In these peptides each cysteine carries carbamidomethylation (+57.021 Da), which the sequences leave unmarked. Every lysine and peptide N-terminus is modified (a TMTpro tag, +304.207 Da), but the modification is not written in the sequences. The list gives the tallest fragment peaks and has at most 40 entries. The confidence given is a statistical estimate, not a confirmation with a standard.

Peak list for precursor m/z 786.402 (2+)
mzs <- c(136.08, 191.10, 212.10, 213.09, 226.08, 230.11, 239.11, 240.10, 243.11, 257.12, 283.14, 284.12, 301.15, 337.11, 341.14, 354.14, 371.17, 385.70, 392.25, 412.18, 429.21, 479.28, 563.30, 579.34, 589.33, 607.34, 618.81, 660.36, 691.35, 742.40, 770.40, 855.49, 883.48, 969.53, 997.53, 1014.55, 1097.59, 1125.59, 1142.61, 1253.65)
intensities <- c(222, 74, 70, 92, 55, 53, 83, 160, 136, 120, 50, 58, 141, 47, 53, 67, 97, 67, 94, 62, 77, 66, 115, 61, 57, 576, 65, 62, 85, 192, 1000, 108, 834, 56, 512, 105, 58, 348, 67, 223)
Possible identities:
1) SSQYLNQQQTA - 0.99
Formula: C60[13C]7H107N17[15N]2O24
Calculated monoisotopic mass: 1570.7912 Da
Explained intensity: 80%
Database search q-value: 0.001
Source protein: Poly(ADP-ribose) glycohydrolase (Parg, O88622)
Measured neutral mass: 1570.789 Da
Termini: one end was not made by the enzyme
Order not shown by the fragments: T10-A11
Fragment matches:
770.40 b4
883.48 b5
607.34 b3
997.53 b6
1125.59 b7
1253.65 b8
136.08 Y immonium
742.40 a4
301.15 y3-H2O
243.11 int. NQ
257.12 int. QQ
855.49 a5
371.17 int. NQQ
392.25 b1
429.21 y4-H2O
191.10 y2
212.10 int. QT-H2O
479.28 b2
579.34 a3
1097.59 a7
589.33 b3-H2O
969.53 a6
230.11 int. QT

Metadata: The sample under study is from Mus musculus. Experimental condition: extract: streptavidin-enriched biotinylated proteins; fraction: fraction 3. Cleavage enzyme: trypsin. Fragmentation technique: HCD.